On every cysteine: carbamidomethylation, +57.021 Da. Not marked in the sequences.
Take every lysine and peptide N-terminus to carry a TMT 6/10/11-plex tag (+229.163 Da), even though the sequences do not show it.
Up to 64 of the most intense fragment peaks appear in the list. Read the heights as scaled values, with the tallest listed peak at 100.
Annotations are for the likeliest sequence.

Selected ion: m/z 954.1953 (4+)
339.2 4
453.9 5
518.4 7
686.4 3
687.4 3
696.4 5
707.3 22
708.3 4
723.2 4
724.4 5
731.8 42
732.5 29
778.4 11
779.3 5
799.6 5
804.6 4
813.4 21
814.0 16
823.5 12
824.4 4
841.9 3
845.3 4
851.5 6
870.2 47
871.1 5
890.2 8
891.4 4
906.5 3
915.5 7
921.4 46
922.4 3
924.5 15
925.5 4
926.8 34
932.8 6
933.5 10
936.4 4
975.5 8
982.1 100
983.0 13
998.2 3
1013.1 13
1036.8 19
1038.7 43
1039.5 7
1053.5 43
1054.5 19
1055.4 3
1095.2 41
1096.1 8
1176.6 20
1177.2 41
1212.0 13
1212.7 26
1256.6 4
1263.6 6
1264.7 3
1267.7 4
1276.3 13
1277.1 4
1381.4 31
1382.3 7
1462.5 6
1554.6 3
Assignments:
707.3 → y5
708.3 → y5 isotope
724.4 → b4
731.8 → b11++
778.4 → y6
779.3 → y6 isotope
813.4 → b12++
823.5 → b5
824.4 → b5 isotope
870.2 → b13++
890.2 → y15++
906.5 → b6-H2O
921.4 → y24+++
924.5 → b6
925.5 → b6 isotope
926.8 → b14++
933.5 → y16++
982.1 → y17++
1038.7 → y18++
1053.5 → b7
1054.5 → y8
1055.4 → y8 isotope
1095.2 → y19++
1176.6 → y20++
1212.0 → y21++
1263.6 → b9
1264.7 → b9 isotope
1276.3 → y22++
1381.4 → y24++
1462.5 → b24++
Possible identities:
  N(deam)SEYVTEPIQAYIIPSGDAHQSEYIAPCDCR, 0.90
Mods: deamidation on N1
Calculated mass: 3812.7501 Da
Mass error: +0.5 ppm
Explained intensity: 69%
Backbone bonds with an ion: 16 of 30
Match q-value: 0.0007
Species: Homo sapiens

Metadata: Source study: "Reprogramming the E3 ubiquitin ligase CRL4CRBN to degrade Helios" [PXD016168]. Sample from Homo sapiens. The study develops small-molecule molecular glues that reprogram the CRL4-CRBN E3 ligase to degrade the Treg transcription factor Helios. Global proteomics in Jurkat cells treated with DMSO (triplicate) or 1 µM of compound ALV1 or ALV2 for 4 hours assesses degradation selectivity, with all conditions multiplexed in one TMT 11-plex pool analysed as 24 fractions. Sample conditions: run type: fraction series; strain: Jurkat; material: cells; health: T-cell acute lymphoblastic leukemia cell line; time: 4 hours; tmt channels: vehicle (DMSO) x3, ALV1 1 µM, ALV2 1 µM; fraction: 9. For digestion, trypsin was used. For these measurements the instrument was Orbitrap Fusion Lumos and fragmentation was done by CID. Fragment masses are of low resolution, good to about 0.5 m/z.